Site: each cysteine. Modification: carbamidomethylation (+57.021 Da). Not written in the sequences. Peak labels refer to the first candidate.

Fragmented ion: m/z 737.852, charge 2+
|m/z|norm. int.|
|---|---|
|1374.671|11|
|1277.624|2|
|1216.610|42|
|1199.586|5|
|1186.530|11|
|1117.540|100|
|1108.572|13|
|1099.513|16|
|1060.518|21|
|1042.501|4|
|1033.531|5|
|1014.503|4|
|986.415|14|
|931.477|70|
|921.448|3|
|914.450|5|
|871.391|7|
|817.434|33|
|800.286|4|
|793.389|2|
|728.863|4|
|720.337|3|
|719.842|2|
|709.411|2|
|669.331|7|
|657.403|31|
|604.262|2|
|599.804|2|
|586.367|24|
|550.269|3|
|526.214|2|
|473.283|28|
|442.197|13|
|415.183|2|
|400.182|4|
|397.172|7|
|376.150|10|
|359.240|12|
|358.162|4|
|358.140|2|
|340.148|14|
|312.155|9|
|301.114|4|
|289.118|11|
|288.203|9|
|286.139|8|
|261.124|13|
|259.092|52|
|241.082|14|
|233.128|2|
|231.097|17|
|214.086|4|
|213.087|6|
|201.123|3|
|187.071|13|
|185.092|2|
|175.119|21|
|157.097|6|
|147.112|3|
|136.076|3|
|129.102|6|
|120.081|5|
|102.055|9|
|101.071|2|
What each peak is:
175.119	y1
288.203	y2
359.240	y3
473.283	y4
586.367	y5
657.403	y6
817.434	y7
931.477	y8
1060.518	y9
1117.540	y10
1216.610	y11
259.092	b2
358.162	b3
415.183	b4
914.450	y8-NH3
1042.501	y9-H2O
550.269	y10-H2O²⁺
1199.586	y11-NH3
599.804	y11-H2O²⁺
241.082	b2-H2O
340.148	b3-H2O
397.172	b4-H2O
526.214	b5-H2O
800.286	b7-H2O
102.055	a1
231.097	a2
129.102	internal VG-CO
157.097	internal VG
187.071	internal GE
286.139	internal EVG
301.114	internal GEN
400.182	internal VGEN
Leading candidate: EEVGENCALNALR - confident, 99%
Modified residues: only the fixed ones
Molecular formula: C59H99N19O23S
Calculated monoisotopic mass: 1473.6882 Da
Share of listed intensity explained: 74%
Order not shown by the fragments: none

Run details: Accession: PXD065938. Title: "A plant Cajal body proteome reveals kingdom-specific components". The sample derives from Nicotiana benthamiana. The sample: material: leaf nuclear fractions and isolated Cajal bodies; extract: fluorescence-activated sorted nuclei and particles, crosslink reversed; method: label-free, Orbitrap Exploris 480, top20 HCD; pooled peak list. Proteins were cut into peptides with trypsin. Fragment peaks have been charge-reduced to 1+ wherever their charge could be determined.